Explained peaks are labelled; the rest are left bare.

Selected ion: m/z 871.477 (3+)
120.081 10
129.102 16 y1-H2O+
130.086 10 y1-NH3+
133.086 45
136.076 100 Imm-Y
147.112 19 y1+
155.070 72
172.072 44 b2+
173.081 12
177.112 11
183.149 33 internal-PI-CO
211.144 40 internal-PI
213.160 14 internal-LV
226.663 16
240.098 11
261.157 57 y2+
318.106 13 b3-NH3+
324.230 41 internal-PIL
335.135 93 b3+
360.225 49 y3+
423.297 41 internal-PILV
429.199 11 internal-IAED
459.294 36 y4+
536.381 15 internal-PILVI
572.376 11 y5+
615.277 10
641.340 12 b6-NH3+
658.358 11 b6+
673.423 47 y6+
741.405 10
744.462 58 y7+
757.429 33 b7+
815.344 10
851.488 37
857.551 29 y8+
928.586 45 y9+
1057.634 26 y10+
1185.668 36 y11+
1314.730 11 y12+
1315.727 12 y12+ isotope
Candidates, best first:
1. NGYPILVIAEDIEQEALATLVVNK: 99%
Calculated mass: 2611.4109 Da
Bonds covered: 16 of 23
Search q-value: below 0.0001
Species: Solanum lycopersicum

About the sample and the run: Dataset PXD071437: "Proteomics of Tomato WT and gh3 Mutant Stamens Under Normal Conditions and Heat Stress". Sample from Solanum lycopersicum. Recorded for this sample: strain: Micro-Tom; material: stamens from 10 mm floral buds. The digest was prepared with trypsin. Instrument = Q Exactive.